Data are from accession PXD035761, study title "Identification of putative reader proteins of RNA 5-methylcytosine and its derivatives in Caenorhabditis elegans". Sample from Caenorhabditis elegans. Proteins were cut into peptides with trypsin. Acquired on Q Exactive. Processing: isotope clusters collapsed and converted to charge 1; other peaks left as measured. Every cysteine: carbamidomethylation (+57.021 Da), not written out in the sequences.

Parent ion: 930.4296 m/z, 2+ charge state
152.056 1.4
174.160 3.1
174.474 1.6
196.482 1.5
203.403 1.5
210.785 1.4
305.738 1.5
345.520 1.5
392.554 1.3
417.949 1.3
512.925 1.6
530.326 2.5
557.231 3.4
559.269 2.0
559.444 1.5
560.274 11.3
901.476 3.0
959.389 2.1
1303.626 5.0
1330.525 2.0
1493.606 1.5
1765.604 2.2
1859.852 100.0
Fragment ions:
530.33	y4+
557.23	b5+
559.27	y9++
901.48	y7+
959.39	b8+
1303.63	y10+
1330.53	b11+
1859.85	prec+
Candidates:
- [+27.9949]-REGADWTDQQDLELR | very low
Measured neutral mass: 1858.845 Da